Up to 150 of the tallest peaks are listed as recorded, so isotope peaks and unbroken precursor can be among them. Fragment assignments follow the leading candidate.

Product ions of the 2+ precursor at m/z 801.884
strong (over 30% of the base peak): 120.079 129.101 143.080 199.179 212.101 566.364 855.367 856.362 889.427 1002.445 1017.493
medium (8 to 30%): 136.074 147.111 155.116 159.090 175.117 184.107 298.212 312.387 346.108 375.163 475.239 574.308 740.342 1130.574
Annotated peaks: 175.117 is y1 +R, 475.239 is y4 +GGW, 574.308 is y5 +V, 889.427 is y7 +WE, 1017.493 is y8 +Q, 1130.574 is y9 +L, 143.080 is b2 +AA, 159.090 is imm. W
Match: AAADGSLQWEVGGWR, confident
Elemental formula: C71H103N21O22; Calculated mass: 1601.7587 Da; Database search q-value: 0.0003; Source protein: RUS family member 1 (RUSF1, Q96GQ5); Residues: 26-40

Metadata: Organisms in this study: Homo sapiens and Mus musculus. Sample details: material: iPSC-derived cardiomyocytes; time: day 115 of differentiation; extract: mitochondria-enriched protein extract. Peptides were produced with trypsin as the protease. The instrument used was Q Exactive.